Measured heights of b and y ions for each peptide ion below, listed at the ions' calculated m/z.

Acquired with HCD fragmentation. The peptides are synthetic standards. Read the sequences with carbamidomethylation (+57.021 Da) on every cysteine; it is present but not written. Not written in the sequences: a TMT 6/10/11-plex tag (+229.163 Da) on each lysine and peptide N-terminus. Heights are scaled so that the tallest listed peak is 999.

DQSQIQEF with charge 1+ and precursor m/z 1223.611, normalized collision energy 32
688.35;999 b4
801.43;569 b5
929.49;460 b6
1058.53;330 b7
560.29;240 b3
345.20;230 b1
473.26;210 b2

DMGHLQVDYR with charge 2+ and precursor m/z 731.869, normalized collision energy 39
338.18;999 y2
670.32;230 b4
1125.56;180 b8
175.12;160 y1
345.20;150 b1
533.26;100 b3
783.40;100 b5
456.23;90 b6²⁺
911.46;90 b6
1118.54;80 y9
563.28;60 b8²⁺
476.24;50 b2
987.50;50 y8
392.20;40 b5²⁺
793.42;40 y6
930.48;30 y7
453.21;20 y3
505.77;20 b7²⁺
680.34;20 y5
1010.53;20 b7

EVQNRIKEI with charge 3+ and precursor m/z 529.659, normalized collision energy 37
618.40;999 y3
458.28;888 b2
614.88;777 y8²⁺
586.34;666 b3
359.21;555 b1
428.75;555 b5²⁺
731.49;444 y4
700.38;222 b4
501.32;111 y6²⁺
565.35;111 y7²⁺

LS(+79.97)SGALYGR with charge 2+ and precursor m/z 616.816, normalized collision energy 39
175.12;999 y1
343.25;649 b1
723.38;529 y7
232.14;280 y2
725.34;250 b5
395.20;230 y3
636.35;220 y6
508.29;130 y4
838.43;120 b6
579.32;100 y5
654.31;100 b4
510.25;40 b2

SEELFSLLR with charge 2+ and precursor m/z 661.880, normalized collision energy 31
175.12;999 y1
575.29;270 b3
688.37;250 b4
922.47;200 b6
446.24;190 b2
748.47;150 y6
317.20;140 b1
1035.56;140 b7
835.44;120 b5
1148.64;90 b8
877.51;80 y7
488.32;60 y4
635.39;60 y5
288.20;50 y2
1006.56;50 y8
401.29;40 y3

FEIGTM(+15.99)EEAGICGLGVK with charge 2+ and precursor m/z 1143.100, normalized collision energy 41
506.28;999 b2
376.28;619 y1
377.24;410 b1
532.37;390 y3
619.37;280 b3
862.50;230 y6
702.47;210 y5
676.39;190 b4
777.43;170 b5
475.34;120 y2
645.45;110 y4
1032.61;80 y8
1103.64;80 y9
975.59;40 y7

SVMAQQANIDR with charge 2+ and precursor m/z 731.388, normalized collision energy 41
175.12;999 y1
547.31;619 b3
317.20;529 b1
618.35;480 b4
416.27;440 b2
746.41;400 b5
874.47;160 b6
1046.50;150 y9
915.46;140 y8
1145.57;110 y10
588.31;100 y5
945.50;90 b7
716.37;80 y6
290.15;70 y2
517.27;70 y4
844.43;70 y7
1059.55;70 b8
1287.66;70 b10
403.23;60 y3